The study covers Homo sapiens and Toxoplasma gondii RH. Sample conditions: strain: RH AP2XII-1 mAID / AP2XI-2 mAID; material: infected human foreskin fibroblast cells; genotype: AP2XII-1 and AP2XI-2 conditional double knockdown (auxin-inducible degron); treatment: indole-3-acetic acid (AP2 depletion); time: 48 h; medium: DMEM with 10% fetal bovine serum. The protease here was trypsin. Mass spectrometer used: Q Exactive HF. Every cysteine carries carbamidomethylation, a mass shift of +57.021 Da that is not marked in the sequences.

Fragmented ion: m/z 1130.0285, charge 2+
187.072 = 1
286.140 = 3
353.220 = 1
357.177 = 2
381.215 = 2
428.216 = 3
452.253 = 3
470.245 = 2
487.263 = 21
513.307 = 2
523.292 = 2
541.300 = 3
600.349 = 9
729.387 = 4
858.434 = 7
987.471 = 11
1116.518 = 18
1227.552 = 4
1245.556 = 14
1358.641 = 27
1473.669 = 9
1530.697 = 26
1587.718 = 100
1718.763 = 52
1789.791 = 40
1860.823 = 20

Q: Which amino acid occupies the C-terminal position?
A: R, that is, arginine.

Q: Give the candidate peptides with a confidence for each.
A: EGVIAAMGGDLEEEEELPQSR, 0.99

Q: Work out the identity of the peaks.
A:
187.07: b2
286.14: b3
381.22: b4-H2O
452.25: b5-H2O
487.26: y4
513.31: a6
523.29: b6-H2O
541.30: b6
600.35: y5
729.39: y6
858.43: y7
987.47: y8
1116.52: y9
1227.55: y10-H2O
1245.56: y10
1358.64: y11
1473.67: y12
1530.70: y13
1587.72: y14
1718.76: y15
1789.79: y16
1860.82: y17